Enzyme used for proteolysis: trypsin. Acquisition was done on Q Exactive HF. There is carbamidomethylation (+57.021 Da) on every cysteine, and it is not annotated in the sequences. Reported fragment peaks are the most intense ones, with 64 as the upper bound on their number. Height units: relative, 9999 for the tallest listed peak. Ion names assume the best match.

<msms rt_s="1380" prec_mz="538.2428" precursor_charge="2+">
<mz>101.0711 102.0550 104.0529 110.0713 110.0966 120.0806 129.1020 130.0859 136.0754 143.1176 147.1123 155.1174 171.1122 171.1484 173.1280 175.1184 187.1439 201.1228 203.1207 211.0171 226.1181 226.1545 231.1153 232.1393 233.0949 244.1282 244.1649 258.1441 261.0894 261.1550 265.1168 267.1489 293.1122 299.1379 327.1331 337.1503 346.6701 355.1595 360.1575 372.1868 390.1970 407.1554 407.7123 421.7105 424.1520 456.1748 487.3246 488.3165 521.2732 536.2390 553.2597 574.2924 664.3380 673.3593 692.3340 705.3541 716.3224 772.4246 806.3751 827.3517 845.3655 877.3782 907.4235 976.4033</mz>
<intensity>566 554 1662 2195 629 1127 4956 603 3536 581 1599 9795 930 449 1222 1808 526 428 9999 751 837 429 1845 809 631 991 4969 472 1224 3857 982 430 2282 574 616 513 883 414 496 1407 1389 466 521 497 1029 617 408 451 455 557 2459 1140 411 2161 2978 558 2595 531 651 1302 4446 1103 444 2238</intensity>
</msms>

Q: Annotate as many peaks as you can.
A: 147.1123 (y_1), 261.1550 (y_2), 390.1970 (y_3), 553.2597 (y_4), 716.3224 (y_5), 845.3655 (y_6), 976.4033 (y_7), 231.1153 (b_2), 360.1575 (b_3), 129.1020 (y_1-H2O), 130.0859 (y_1-NH3), 244.1282 (y_2-NH3), 372.1868 (y_3-H2O), 827.3517 (y_6-H2O), 203.1207 (a_2), 233.0949 (ME-CO internal), 261.0894 (ME internal), 265.1168 (EY-CO internal), 293.1122 (EY internal), 299.1379 (YY-CO internal), 327.1331 (YY internal), 407.1554 (YEN internal), 424.1520 (MEY internal), 456.1748 (EYY internal), 102.0550 (immonium E), 104.0529 (immonium M), 136.0754 (immonium Y)

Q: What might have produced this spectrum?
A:
  VMEYYENK, confident, 99%
Probable second peptide in the scan: KLDYGQHVVSGTPGR [z=3] - 175.1184 (y_1), 232.1393 (y_2), 574.2924 (y_6), 673.3593 (y_7), 705.3541 (b_6), 772.4246 (y_8)